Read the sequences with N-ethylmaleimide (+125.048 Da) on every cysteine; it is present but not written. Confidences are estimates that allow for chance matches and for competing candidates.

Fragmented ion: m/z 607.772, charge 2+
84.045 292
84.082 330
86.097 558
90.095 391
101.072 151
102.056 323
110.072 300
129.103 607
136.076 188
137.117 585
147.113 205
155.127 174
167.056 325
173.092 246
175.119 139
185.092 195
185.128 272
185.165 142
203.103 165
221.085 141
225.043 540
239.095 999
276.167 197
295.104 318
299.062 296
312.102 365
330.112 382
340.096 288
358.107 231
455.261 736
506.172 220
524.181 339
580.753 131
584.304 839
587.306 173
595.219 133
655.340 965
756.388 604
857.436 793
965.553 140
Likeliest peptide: ECTTAEGNVR(+10.01)
Est. probability: 99%
Modified residues: a heavy SILAC label on R10
Formula: C41[13C]6H77N11[15N]4O20S
Theoretical neutral mass: 1213.5273 Da
Order not fixed by the main ion series: E1-C2, G7-V9
Identified fragments: E-H2O immonium at 84.045, a1 at 102.056, y1 at 185.128, a2 at 330.112, b2-H2O at 340.096, b2 at 358.107, y4 at 455.261, y5 at 584.304, y6 at 655.340, y7 at 756.388, y8 at 857.436

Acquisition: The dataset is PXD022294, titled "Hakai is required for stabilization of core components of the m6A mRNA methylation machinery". Sampled organism(s): Drosophila melanogaster. Sample conditions: strain: S2R+; material: cells; silac mix: Hakai knockdown (heavy) vs lacZ control knockdown (light), forward. Proteins were digested with trypsin. Mass spectrometer: Q Exactive Plus. Fragmentation method: HCD.